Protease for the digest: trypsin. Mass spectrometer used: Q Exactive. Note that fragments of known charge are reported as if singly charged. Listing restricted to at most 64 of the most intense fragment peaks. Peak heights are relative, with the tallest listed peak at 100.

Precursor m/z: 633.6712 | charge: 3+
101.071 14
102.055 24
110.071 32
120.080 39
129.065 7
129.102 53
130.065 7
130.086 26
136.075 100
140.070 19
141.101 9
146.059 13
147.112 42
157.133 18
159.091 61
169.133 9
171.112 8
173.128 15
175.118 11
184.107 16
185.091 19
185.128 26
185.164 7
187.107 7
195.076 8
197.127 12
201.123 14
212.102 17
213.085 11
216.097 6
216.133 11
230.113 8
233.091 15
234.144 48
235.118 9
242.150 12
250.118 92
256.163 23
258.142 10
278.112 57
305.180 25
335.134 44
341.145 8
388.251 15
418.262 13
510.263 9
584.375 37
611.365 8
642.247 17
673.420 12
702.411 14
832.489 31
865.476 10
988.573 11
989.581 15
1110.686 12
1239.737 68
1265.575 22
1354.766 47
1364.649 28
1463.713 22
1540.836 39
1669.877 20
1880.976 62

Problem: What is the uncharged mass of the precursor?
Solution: 1897.992 Da. Working: subtract the proton mass 1.00728 from the m/z, then multiply by 3.

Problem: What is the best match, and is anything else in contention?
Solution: QTEWDERPALGVVLASK (prob. 99%)

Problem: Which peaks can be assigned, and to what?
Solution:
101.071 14 a1
102.055 24 imm(E)
110.071 32 ?
120.080 39 ?
129.065 7 ?
129.102 53 y1-H2O
130.065 7 ?
130.086 26 y1-NH3
136.075 100 ?
140.070 19 ?
141.101 9 ?
146.059 13 ?
147.112 42 y1
157.133 18 ?
159.091 61 imm(W)
169.133 9 ?
171.112 8 ?
173.128 15 ?
175.118 11 ?
184.107 16 ?
185.091 19 ?
185.128 26 ?
185.164 7 ?
187.107 7 ?
195.076 8 ?
197.127 12 ?
201.123 14 y4-NH3++
212.102 17 b2-H2O
213.085 11 b2-NH3
216.097 6 ?
216.133 11 y2-H2O
230.113 8 b2
233.091 15 ?
234.144 48 y2
235.118 9 ?
242.150 12 int ALG
250.118 92 ?
256.163 23 int GVV
258.142 10 ?
278.112 57 ?
305.180 25 y3
335.134 44 ?
341.145 8 b3-H2O
388.251 15 ?
418.262 13 y4
510.263 9 ?
584.375 37 ?
611.365 8 y12-H2O++
642.247 17 b5-H2O
673.420 12 y7
702.411 14 ?
832.489 31 ?
865.476 10 ?
988.573 11 ?
989.581 15 ?
1110.686 12 y11
1239.737 68 y12
1265.575 22 b11-H2O
1354.766 47 y13
1364.649 28 b12-H2O
1463.713 22 b13-H2O
1540.836 39 y14
1669.877 20 y15
1880.976 62 ?

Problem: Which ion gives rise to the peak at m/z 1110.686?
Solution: The signal at m/z 1110.686 corresponds to y11, namely the last 11 residues (RPALGVVLASK), charge 1+.

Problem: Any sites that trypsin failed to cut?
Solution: Zero.